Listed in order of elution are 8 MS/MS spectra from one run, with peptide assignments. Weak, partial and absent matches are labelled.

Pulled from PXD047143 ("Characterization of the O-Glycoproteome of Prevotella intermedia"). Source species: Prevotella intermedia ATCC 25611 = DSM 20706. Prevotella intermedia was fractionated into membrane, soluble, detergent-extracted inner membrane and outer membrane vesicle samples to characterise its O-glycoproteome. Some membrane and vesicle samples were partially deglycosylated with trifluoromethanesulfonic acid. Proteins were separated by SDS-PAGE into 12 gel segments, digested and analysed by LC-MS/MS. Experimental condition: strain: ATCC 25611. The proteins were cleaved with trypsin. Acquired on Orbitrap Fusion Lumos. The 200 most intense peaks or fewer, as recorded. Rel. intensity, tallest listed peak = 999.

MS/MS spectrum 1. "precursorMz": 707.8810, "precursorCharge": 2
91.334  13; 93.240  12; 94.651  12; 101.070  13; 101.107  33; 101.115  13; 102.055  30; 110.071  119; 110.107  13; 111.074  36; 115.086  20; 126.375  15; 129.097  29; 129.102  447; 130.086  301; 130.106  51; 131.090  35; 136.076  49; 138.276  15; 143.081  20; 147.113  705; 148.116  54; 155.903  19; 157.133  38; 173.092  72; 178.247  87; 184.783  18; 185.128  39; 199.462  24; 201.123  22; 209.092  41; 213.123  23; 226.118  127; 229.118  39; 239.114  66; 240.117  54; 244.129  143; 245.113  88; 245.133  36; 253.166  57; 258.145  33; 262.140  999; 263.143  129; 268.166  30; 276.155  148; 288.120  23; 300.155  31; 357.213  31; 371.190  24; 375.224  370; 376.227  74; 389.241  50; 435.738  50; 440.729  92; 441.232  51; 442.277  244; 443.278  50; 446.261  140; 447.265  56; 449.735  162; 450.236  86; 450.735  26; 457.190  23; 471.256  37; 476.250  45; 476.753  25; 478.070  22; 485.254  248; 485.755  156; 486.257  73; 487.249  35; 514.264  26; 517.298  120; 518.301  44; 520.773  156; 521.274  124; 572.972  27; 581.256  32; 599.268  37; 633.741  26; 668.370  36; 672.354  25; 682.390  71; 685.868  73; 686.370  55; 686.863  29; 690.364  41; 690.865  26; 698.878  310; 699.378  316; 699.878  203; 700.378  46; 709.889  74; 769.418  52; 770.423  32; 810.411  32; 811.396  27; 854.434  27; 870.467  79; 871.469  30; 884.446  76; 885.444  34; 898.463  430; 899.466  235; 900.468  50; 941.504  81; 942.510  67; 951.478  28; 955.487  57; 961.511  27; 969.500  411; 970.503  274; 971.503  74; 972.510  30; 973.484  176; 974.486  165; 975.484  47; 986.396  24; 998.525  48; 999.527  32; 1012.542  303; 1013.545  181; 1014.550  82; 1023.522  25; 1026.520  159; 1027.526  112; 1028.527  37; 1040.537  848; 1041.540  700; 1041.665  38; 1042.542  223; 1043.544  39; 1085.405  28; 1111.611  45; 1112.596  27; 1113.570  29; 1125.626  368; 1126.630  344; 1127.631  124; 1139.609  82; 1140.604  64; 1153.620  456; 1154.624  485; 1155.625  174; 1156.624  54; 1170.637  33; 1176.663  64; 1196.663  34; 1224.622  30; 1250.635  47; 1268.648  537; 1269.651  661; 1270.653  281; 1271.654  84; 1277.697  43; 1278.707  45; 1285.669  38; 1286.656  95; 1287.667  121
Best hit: ATLRPE[+14.0157]SEAALDK
Est. probability: 85%
Precursor mass error: +0.8 ppm
Bonds covered: 9 of 12
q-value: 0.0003
Marked peaks: 101.107 (imm K), 102.055 (imm E), 115.086 (AA-CO internal), 129.102 (y1-H2O), 130.086 (y1-NH3), 130.106 (y1-H2O iso1), 131.090 (y1-NH3 iso1), 143.081 (AA internal), 147.113 (y1), 148.116 (y1 iso1), 157.133 (AL-CO internal), 173.092 (b2), 185.128 (AL internal), 201.123 (LD-CO internal), 229.118 (LD internal), 244.129 (y2-H2O), 245.113 (y2-NH3), 245.133 (y2-H2O iso1), 262.140 (y2), 263.143 (y2 iso1), 268.166 (b3-H2O), 288.120 (SEA internal), 300.155 (ALD internal), 357.213 (y3-H2O), 371.190 (AALD internal), 375.224 (y3), 376.227 (y3 iso1), 440.729 (b8-H2O 2+), 441.232 (b8-H2O 2+ iso1), 442.277 (b4), 443.278 (b4 iso1), 446.261 (y4), 447.265 (y4 iso1), 449.735 (b8 2+), 450.236 (b8 2+ iso1), 450.735 (b8 2+ iso2), 457.190 (PE[+14.0157]SE internal), 476.250 (b9-H2O 2+), 476.753 (b9-H2O 2+ iso1), 485.254 (b9 2+), 485.755 (b9 2+ iso1), 486.257 (b9 2+ iso2), 487.249 (y9 2+), 517.298 (y5), 518.301 (y5 iso1), 520.773 (b10 2+), 521.274 (b10 2+ iso1), 599.268 (PE[+14.0157]SEAA internal), 682.390 (b6), 698.878 (prec-H2O 2+), 699.378 (prec-H2O 2+ iso1), 699.878 (prec-H2O 2+ iso2), 700.378 (prec-H2O 2+ iso3), 769.418 (b7), 770.423 (b7 iso1), 870.467 (a8), 871.469 (a8 iso1), 898.463 (b8), 899.466 (b8 iso1), 900.468 (b8 iso2), 941.504 (a9), 942.510 (a9 iso1), 969.500 (b9), 970.503 (b9 iso1), 971.503 (b9 iso2), 972.510 (b9 iso3), 973.484 (y9), 974.486 (y9 iso1), 975.484 (y9 iso2), 1012.542 (a10), 1013.545 (a10 iso1), 1014.550 (a10 iso2), 1040.537 (b10), 1041.540 (b10 iso1), 1042.542 (b10 iso2), 1043.544 (b10 iso3), 1125.626 (a11), 1126.630 (a11 iso1), 1127.631 (a11 iso2), 1153.620 (b11), 1154.624 (b11 iso1), 1155.625 (b11 iso2), 1156.624 (b11 iso3), 1250.635 (b12-H2O), 1268.648 (b12), 1269.651 (b12 iso1), 1270.653 (b12 iso2), 1271.654 (b12 iso3)

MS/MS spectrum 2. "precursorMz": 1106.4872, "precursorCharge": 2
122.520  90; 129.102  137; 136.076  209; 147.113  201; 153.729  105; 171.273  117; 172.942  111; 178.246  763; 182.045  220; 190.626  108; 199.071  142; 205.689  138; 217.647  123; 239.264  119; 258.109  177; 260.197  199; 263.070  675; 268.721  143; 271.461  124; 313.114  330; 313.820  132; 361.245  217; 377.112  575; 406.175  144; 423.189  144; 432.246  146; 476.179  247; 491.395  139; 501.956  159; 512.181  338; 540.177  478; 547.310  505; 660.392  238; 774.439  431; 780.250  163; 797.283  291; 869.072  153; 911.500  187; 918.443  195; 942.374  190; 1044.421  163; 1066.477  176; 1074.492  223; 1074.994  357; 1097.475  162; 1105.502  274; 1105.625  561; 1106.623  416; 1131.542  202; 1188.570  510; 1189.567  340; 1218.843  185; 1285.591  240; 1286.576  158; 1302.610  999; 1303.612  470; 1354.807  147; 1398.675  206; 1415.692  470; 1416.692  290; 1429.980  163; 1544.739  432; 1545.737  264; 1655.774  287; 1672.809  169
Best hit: DM[+15.9949]NYQEINGM[+31.9898]GHNLGETLK
Est. probability: 85%
Precursor mass error: +1.2 ppm
Bonds covered: 15 of 18
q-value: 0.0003
Marked peaks: 129.102 (y1-H2O), 136.076 (imm Y), 147.113 (y1), 199.071 (b2-CH4SO), 258.109 (QE internal), 260.197 (y2), 263.070 (b2), 313.114 (b3-CH4SO), 361.245 (y3), 377.112 (b3), 406.175 (NYQ internal), 476.179 (b4-CH4SO), 512.181 (a4), 540.177 (b4), 547.310 (y5), 660.392 (y6), 774.439 (y7), 780.250 (b6-NH3), 797.283 (b6), 911.500 (y8), 918.443 (y16 2+), 1074.492 (prec-CH4SO 2+), 1074.994 (prec-CH4SO 2+ iso1), 1097.475 (prec-H2O 2+), 1131.542 (y10), 1188.570 (y11), 1189.567 (y11 iso1), 1285.591 (y12-NH3), 1302.610 (y12), 1303.612 (y12 iso1), 1398.675 (y13-NH3), 1415.692 (y13), 1416.692 (y13 iso1), 1544.739 (y14), 1545.737 (y14 iso1), 1655.774 (y15-NH3), 1672.809 (y15)

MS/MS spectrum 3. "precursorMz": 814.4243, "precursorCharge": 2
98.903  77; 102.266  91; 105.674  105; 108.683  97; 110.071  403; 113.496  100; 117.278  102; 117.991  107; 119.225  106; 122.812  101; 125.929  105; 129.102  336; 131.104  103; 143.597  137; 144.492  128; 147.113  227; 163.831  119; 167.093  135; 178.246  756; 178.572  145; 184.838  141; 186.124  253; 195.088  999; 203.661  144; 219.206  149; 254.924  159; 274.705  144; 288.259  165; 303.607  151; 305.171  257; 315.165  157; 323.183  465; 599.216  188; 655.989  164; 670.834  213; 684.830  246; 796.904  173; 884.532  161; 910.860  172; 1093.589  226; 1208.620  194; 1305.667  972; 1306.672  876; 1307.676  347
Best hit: HGKPN[+0.9840]DTFGVSNLIK
Est. probability: 90%
Precursor mass error: -1.5 ppm
Bonds covered: 6 of 14
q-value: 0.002
Marked peaks: 110.071 (imm H), 129.102 (y1-H2O), 147.113 (y1), 167.093 (a2), 186.124 (GK internal), 195.088 (b2), 305.171 (b3-H2O), 315.165 (SNL internal), 323.183 (b3), 684.830 (b13 2+), 1093.589 (y10), 1208.620 (y11), 1305.667 (y12), 1306.672 (y12 iso1), 1307.676 (y12 iso2)

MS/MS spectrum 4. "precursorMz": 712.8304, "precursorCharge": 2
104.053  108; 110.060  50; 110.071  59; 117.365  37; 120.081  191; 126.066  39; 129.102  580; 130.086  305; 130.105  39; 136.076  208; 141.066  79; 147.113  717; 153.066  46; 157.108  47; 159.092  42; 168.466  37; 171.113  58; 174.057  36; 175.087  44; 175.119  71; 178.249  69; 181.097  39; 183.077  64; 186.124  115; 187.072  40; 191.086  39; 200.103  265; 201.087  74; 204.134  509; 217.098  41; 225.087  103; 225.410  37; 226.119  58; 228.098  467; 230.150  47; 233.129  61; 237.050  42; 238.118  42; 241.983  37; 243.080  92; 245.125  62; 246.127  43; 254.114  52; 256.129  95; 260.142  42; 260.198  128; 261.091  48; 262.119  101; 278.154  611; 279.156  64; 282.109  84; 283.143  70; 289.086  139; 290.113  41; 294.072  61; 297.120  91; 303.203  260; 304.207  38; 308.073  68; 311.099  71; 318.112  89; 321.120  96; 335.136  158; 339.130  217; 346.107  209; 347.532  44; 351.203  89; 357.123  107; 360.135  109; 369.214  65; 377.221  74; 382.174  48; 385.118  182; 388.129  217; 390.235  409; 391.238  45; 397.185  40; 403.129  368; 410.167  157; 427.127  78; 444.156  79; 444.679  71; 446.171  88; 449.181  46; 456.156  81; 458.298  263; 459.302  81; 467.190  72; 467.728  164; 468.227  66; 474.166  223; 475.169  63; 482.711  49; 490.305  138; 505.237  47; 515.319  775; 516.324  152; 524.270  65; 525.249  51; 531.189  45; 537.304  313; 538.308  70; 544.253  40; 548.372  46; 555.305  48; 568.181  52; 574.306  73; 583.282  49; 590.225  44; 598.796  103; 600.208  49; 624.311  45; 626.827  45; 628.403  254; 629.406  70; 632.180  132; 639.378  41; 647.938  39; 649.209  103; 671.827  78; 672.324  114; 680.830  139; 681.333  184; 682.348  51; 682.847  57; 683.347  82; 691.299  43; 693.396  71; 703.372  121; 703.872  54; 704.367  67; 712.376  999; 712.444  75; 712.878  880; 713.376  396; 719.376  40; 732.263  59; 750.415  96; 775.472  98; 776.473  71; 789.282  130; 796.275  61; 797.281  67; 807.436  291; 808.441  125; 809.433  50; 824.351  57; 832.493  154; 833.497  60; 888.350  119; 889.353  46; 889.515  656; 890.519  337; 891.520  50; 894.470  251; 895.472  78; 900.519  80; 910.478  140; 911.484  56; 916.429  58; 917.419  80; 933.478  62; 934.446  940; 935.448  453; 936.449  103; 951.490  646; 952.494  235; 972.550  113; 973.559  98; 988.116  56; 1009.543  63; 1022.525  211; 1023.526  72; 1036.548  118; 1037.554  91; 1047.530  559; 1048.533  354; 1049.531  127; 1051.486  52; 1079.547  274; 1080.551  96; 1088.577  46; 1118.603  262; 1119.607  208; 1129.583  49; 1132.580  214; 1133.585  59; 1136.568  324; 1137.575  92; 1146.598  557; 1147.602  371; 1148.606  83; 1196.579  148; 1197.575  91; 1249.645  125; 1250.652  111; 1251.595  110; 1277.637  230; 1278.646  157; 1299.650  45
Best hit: [+43.0058]-MNGGAGSGGGVFSVGK
Est. probability: 85%
Precursor mass error: -3.6 ppm
Bonds covered: 13 of 15
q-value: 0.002
Protein match: ATP-dependent zinc metalloprotease FtsH (ftsH, A0A2G9IGA4)
Position in protein: 161-176
Marked peaks: 104.053 (imm M), 120.081 (imm F), 129.102 (y1-H2O), 130.086 (y1-NH3), 130.105 (y1-H2O iso1), 147.113 (y1), 186.124 (y2-H2O), 204.134 (y2), 303.203 (y3), 304.207 (y3 iso1), 390.235 (y4), 391.238 (y4 iso1), 537.304 (y5), 538.308 (y5 iso1), 693.396 (y7), 750.415 (y8), 807.436 (y9), 808.441 (y9 iso1), 894.470 (y10), 895.472 (y10 iso1), 933.478 (y11-H2O), 951.490 (y11), 952.494 (y11 iso1), 1022.525 (y12), 1023.526 (y12 iso1), 1079.547 (y13), 1080.551 (y13 iso1), 1136.568 (y14), 1137.575 (y14 iso1)

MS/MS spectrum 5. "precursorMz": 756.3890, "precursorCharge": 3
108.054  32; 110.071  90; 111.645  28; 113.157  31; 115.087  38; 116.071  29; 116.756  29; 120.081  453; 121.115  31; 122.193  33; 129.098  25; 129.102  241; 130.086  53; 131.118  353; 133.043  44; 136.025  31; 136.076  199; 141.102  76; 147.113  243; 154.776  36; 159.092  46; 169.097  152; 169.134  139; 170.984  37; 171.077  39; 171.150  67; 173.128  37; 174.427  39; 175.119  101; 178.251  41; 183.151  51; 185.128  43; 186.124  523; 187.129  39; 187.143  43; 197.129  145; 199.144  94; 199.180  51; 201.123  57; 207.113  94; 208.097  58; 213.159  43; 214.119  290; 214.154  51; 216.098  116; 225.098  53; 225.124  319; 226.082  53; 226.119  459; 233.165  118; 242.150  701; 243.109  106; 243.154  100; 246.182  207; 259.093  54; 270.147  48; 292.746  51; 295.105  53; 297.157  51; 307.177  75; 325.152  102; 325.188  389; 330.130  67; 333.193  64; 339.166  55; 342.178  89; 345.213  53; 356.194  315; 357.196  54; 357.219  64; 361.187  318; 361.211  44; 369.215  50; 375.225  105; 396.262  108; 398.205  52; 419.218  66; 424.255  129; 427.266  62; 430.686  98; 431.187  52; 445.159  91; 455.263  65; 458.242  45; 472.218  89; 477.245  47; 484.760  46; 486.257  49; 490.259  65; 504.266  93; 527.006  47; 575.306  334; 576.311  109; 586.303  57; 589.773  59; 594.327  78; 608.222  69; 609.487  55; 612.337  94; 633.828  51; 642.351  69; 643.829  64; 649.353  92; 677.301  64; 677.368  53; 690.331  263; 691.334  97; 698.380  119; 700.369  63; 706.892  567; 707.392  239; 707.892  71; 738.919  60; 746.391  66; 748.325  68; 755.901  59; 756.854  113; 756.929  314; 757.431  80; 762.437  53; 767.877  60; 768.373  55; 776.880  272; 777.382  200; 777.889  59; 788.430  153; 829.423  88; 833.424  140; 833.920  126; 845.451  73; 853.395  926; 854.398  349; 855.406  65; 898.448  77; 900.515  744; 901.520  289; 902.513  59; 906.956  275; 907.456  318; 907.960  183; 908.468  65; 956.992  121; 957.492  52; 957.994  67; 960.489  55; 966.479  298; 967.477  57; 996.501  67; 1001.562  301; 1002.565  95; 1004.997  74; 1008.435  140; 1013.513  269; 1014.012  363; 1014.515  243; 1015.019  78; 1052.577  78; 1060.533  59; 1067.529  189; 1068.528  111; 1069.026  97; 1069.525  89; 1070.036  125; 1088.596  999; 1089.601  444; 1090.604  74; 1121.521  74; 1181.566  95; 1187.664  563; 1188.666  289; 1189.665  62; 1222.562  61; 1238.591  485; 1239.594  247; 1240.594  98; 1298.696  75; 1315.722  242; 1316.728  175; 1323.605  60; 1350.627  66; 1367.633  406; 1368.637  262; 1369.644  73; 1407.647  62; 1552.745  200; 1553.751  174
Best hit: IQNVFIK[+57.0215]EGNTIYDAEEVK
Est. probability: 90%
Precursor mass error: -1.3 ppm
Bonds covered: 17 of 18
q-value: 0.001
Marked peaks: 120.081 (imm F), 129.102 (y1-H2O), 130.086 (y1-NH3), 136.076 (imm Y), 147.113 (y1), 186.124 (NV-CO internal), 187.129 (NV-CO internal iso1), 214.119 (NV internal), 214.154 (a2), 216.098 (NT internal), 225.124 (b2-NH3), 242.150 (b2), 243.109 (QN internal), 243.154 (b2 iso1), 246.182 (y2), 259.093 (EE internal), 330.130 (AEE internal), 339.166 (b3-NH3), 342.178 (QNV internal), 356.194 (b3), 357.196 (b3 iso1), 361.187 (NVF internal), 375.225 (y3), 427.266 (a4), 445.159 (DAEE internal), 455.263 (b4), 486.257 (y4-H2O), 504.266 (y4), 575.306 (y5), 576.311 (y5 iso1), 690.331 (y6), 691.334 (y6 iso1), 767.877 (y13-H2O 2+), 768.373 (y13-H2O 2+ iso1), 776.880 (y13 2+), 777.382 (y13 2+ iso1), 777.889 (y13 2+ iso2), 833.424 (y14 2+), 833.920 (y14 2+ iso1), 853.395 (y7), 854.398 (y7 iso1), 855.406 (y7 iso2), 898.448 (y15-NH3 2+), 906.956 (y15 2+), 907.456 (y15 2+ iso1), 907.960 (y15 2+ iso2), 908.468 (y15 2+ iso3), 966.479 (y8), 967.477 (y8 iso1), 1004.997 (y17-NH3 2+), 1013.513 (y17 2+), 1014.012 (y17 2+ iso1), 1014.515 (y17 2+ iso2), 1015.019 (y17 2+ iso3), 1067.529 (y9), 1068.528 (y9 iso1), 1069.525 (y9 iso2), 1181.566 (y10), 1238.591 (y11), 1239.594 (y11 iso1), 1240.594 (y11 iso2), 1367.633 (y12), 1368.637 (y12 iso1), 1369.644 (y12 iso2), 1552.745 (y13), 1553.751 (y13 iso1)

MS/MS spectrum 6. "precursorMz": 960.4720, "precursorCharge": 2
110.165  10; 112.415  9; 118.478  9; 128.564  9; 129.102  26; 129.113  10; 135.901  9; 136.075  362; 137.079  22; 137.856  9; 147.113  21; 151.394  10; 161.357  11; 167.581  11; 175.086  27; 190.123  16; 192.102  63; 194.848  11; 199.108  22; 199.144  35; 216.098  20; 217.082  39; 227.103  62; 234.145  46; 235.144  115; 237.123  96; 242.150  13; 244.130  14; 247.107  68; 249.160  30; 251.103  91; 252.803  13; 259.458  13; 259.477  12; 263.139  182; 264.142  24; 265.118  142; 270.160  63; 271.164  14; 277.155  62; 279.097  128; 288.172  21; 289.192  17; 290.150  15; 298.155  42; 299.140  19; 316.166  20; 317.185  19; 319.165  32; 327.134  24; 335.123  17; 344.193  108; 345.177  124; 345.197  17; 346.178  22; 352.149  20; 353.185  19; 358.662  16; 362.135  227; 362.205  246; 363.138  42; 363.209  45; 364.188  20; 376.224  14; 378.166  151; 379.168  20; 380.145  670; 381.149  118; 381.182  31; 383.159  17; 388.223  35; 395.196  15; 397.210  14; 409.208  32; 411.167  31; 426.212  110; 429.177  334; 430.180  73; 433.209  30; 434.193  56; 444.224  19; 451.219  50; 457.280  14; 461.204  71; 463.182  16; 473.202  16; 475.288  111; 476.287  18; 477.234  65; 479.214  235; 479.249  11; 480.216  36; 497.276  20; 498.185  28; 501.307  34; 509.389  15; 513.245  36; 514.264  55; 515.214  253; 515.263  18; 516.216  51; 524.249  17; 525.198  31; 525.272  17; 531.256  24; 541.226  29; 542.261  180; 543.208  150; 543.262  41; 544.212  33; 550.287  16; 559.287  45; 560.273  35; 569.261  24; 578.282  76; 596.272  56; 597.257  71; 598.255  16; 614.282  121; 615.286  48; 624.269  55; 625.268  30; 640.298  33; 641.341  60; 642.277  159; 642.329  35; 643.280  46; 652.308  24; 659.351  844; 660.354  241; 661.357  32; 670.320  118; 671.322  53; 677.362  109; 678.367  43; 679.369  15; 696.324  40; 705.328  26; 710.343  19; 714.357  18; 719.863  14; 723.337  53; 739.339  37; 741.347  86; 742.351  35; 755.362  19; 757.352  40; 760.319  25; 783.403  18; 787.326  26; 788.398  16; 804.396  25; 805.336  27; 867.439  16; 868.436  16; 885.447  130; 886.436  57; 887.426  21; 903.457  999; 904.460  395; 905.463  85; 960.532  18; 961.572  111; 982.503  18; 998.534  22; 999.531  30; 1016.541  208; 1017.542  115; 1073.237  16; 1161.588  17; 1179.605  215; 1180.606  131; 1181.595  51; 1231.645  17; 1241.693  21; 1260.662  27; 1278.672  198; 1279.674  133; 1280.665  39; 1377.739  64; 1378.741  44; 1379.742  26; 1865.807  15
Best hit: YTDYVVYIPEW[+15.9949]IQSK
Est. probability: 75%
Marked peaks: 129.102 (y1-H2O), 136.075 (imm Y), 137.079 (imm Y iso1), 147.113 (y1), 199.108 (PE-CO internal), 199.144 (VV internal), 216.098 (QS internal), 217.082 (TD internal), 227.103 (PE internal), 234.145 (y2), 235.144 (YV-CO internal), 237.123 (a2), 242.150 (IQ internal), 247.107 (b2-H2O), 249.160 (YI-CO internal), 251.103 (DY-CO internal), 263.139 (YV internal), 264.142 (YV internal iso1), 265.118 (b2), 277.155 (YI internal), 279.097 (DY internal), 288.172 (W[+15.9949]I-CO internal), 316.166 (W[+15.9949]I internal), 344.193 (y3-H2O), 345.177 (y3-NH3), 345.197 (y3-H2O iso1), 346.178 (y3-NH3 iso1), 352.149 (a3), 362.135 (b3-H2O), 362.205 (y3), 363.138 (b3-H2O iso1), 363.209 (y3 iso1), 376.224 (VYI internal), 378.166 (DYV internal), 379.168 (DYV internal iso1), 380.145 (b3), 381.149 (b3 iso1), 411.167 (PEW[+15.9949]-H2O internal), 429.177 (PEW[+15.9949] internal), 430.180 (PEW[+15.9949] internal iso1), 444.224 (W[+15.9949]IQ internal), 457.280 (y4-H2O), 475.288 (y4), 476.287 (y4 iso1), 477.234 (DYVV internal), 479.214 (TDYV internal), 480.216 (TDYV internal iso1), 515.214 (a4), 516.216 (a4 iso1), 525.198 (b4-H2O), 525.272 (YVVY internal), 531.256 (W[+15.9949]IQS internal), 542.261 (IPEW[+15.9949] internal), 543.208 (b4), 543.262 (IPEW[+15.9949] internal iso1), 544.212 (b4 iso1), 614.282 (a5), 615.286 (a5 iso1), 624.269 (b5-H2O), 625.268 (b5-H2O iso1), 642.277 (b5), 643.280 (b5 iso1), 659.351 (y5-H2O), 660.354 (y5-H2O iso1), 661.357 (y5-H2O iso2), 670.320 (PEW[+15.9949]IQ internal), 671.322 (PEW[+15.9949]IQ internal iso1), 677.362 (y5), 678.367 (y5 iso1), 679.369 (y5 iso2), 723.337 (b6-H2O), 741.347 (b6), 742.351 (b6 iso1), 757.352 (PEW[+15.9949]IQS internal), 788.398 (y6-H2O), 885.447 (y7-H2O), 886.436 (y7-NH3), 903.457 (y7), 904.460 (y7 iso1), 905.463 (y7 iso2), 998.534 (y8-H2O), 1016.541 (y8), 1017.542 (y8 iso1), 1161.588 (y9-H2O), 1179.605 (y9), 1180.606 (y9 iso1), 1260.662 (y10-H2O), 1278.672 (y10), 1279.674 (y10 iso1), 1377.739 (y11), 1378.741 (y11 iso1), 1379.742 (y11 iso2)

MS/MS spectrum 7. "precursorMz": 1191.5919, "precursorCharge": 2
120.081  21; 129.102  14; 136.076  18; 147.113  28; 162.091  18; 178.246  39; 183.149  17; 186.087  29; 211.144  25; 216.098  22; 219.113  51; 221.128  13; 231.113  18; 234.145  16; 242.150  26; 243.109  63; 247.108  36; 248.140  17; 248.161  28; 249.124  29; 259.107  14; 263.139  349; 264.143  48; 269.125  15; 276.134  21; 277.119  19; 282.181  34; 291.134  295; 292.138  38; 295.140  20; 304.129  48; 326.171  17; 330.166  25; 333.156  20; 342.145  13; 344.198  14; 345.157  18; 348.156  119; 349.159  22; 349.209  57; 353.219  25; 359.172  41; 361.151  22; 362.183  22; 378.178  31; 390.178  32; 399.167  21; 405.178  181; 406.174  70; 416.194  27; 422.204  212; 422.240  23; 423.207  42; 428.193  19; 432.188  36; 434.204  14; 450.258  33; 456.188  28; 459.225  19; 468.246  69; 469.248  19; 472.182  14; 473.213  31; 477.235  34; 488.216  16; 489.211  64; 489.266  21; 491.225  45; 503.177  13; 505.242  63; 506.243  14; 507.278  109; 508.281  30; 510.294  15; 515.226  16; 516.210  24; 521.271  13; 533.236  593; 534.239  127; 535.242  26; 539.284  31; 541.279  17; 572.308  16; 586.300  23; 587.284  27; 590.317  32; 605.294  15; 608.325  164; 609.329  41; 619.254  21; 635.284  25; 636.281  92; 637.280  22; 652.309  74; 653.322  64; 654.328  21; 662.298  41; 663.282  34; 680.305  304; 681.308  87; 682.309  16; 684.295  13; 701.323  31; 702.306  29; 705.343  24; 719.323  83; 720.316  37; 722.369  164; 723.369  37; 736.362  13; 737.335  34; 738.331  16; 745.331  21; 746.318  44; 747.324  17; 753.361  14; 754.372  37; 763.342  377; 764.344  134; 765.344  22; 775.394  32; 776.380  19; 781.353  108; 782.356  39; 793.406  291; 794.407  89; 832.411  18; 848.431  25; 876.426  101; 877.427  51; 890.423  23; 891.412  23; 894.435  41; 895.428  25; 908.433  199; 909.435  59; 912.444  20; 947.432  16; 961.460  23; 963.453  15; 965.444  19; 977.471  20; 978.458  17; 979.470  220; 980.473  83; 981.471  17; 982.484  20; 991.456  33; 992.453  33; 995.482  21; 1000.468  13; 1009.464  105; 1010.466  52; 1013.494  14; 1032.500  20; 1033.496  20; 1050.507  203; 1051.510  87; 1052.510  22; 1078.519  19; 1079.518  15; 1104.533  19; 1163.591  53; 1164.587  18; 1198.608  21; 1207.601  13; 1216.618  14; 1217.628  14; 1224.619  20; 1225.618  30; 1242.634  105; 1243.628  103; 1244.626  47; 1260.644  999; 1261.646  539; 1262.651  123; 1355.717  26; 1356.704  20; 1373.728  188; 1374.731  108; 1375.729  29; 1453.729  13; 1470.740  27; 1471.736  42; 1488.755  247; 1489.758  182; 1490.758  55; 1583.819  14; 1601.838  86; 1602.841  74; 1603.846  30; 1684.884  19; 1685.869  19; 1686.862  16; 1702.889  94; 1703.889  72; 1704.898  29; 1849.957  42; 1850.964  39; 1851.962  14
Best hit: [+26.0157]-TYGGQFTIDLPLAADANTGTTTK
Est. probability: 90%
Precursor mass error: -2.4 ppm
Bonds covered: 21 of 22
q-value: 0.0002
Marked peaks: 120.081 (imm F), 129.102 (y1-H2O), 136.076 (imm Y), 147.113 (y1), 183.149 (LP-CO internal), 186.087 (GQ internal), 211.144 (LP internal), 216.098 (NT internal), 221.128 (FT-CO internal), 231.113 (FT-H2O internal), 243.109 (GGQ internal), 248.140 (QF-CO internal), 248.161 (y2), 249.124 (FT internal), 263.139 (a2), 264.143 (a2 iso1), 276.134 (QF internal), 282.181 (PLA internal), 291.134 (b2), 292.138 (b2 iso1), 326.171 (DLP internal), 330.166 (TID internal), 333.156 (GQF internal), 348.156 (b3), 349.159 (b3 iso1), 349.209 (y3), 353.219 (PLAA internal), 390.178 (GGQF internal), 405.178 (b4), 406.174 (YGGQ internal), 434.204 (GQFT internal), 450.258 (y4), 468.246 (PLAAD internal), 469.248 (PLAAD internal iso1), 477.235 (FTID internal), 489.266 (y5-H2O), 505.242 (a5), 506.243 (a5 iso1), 507.278 (y5), 508.281 (y5 iso1), 515.226 (b5-H2O), 516.210 (b5-NH3), 533.236 (b5), 534.239 (b5 iso1), 535.242 (b5 iso2), 539.284 (PLAADA internal), 590.317 (y6-H2O), 608.325 (y6), 609.329 (y6 iso1), 652.309 (a6), 662.298 (b6-H2O), 663.282 (b6-NH3), 680.305 (b6), 681.308 (b6 iso1), 682.309 (b6 iso2), 705.343 (y7-NH3), 722.369 (y7), 723.369 (y7 iso1), 736.362 (y15-NH3 2+), 753.361 (a7), 763.342 (b7-H2O), 764.344 (b7-H2O iso1), 765.344 (b7-H2O iso2), 775.394 (y8-H2O), 776.380 (y8-NH3), 781.353 (b7), 782.356 (b7 iso1), 793.406 (y8), 794.407 (y8 iso1), 876.426 (b8-H2O), 877.427 (b8-H2O iso1), 890.423 (y9-H2O), 891.412 (y9-NH3), 894.435 (b8), 908.433 (y9), 909.435 (y9 iso1), 961.460 (y10-H2O), 979.470 (y10), 980.473 (y10 iso1), 981.471 (a9), 991.456 (b9-H2O), 992.453 (b9-H2O iso1), 1009.464 (b9), 1010.466 (b9 iso1), 1032.500 (y11-H2O), 1033.496 (y11-H2O iso1), 1050.507 (y11), 1051.510 (y11 iso1), 1052.510 (y11 iso2), 1104.533 (b10-H2O), 1163.591 (y12), 1164.587 (y12 iso1), 1242.634 (y13-H2O), 1243.628 (y13-H2O iso1), 1244.626 (y13-H2O iso2), 1260.644 (y13), 1261.646 (y13 iso1), 1262.651 (y13 iso2), 1355.717 (y14-H2O), 1356.704 (y14-NH3), 1373.728 (y14), 1374.731 (y14 iso1), 1375.729 (y14 iso2), 1470.740 (y15-H2O), 1471.736 (y15-NH3), 1488.755 (y15), 1489.758 (y15 iso1), 1490.758 (y15 iso2), 1583.819 (y16-H2O), 1601.838 (y16), 1602.841 (y16 iso1), 1603.846 (y16 iso2), 1684.884 (y17-H2O), 1702.889 (y17), 1703.889 (y17 iso1), 1704.898 (y17 iso2), 1849.957 (y18), 1850.964 (y18 iso1), 1851.962 (y18 iso2)

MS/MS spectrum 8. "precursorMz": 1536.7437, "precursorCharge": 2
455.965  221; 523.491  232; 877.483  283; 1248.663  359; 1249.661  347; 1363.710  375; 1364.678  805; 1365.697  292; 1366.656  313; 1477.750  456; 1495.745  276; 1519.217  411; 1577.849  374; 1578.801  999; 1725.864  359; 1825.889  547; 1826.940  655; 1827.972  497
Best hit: unassigned